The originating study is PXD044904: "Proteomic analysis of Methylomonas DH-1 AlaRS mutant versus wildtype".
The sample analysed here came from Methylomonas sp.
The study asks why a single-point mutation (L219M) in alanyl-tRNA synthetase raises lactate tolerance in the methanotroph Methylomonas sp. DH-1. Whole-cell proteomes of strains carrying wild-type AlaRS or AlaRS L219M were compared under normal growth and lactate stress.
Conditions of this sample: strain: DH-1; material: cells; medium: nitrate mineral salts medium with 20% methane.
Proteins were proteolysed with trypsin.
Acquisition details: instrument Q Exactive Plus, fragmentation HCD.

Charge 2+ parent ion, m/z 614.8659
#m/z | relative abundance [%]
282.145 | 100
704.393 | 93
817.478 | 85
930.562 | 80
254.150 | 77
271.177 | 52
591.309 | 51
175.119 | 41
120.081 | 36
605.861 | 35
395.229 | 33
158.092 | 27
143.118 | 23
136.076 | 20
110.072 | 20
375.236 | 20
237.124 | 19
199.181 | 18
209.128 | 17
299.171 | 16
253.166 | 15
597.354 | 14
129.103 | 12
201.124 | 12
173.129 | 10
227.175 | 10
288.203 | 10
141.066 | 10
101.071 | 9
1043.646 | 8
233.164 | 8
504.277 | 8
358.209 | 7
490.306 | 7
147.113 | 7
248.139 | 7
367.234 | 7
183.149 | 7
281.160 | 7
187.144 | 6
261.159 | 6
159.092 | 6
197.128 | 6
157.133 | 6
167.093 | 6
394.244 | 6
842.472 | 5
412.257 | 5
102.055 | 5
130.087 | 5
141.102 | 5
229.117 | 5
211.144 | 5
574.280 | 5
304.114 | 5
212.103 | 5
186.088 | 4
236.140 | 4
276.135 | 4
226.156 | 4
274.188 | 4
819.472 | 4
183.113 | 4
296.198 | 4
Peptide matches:
  [Carbamidomethyl]-QLLILSESIR [0.55]
  [Carbamidomethyl]-QLLLLSESIR [0.25]
Leucine and isoleucine cannot be told apart here.
Observed mass: 1227.717 Da
Labelled peaks (top candidate):
101.071,imm Q
102.055,imm E
158.092,a1
173.129,LS-CO internal
175.119,y1
183.113,LS-H2O internal
186.088,b1
199.181,LL-CO internal
201.124,LS internal
227.175,LL internal
271.177,a2
281.160,b2-H2O
282.145,b2-NH3
288.203,y2
299.171,b2
304.114,SES internal
358.209,y3-NH3
375.236,y3
394.244,b3-H2O
395.229,b3-NH3
412.257,b3
504.277,y4
574.280,y5-NH3
591.309,y5
605.861,precursor-H2O^2
704.393,y6
817.478,y7
930.562,y8
1043.646,y9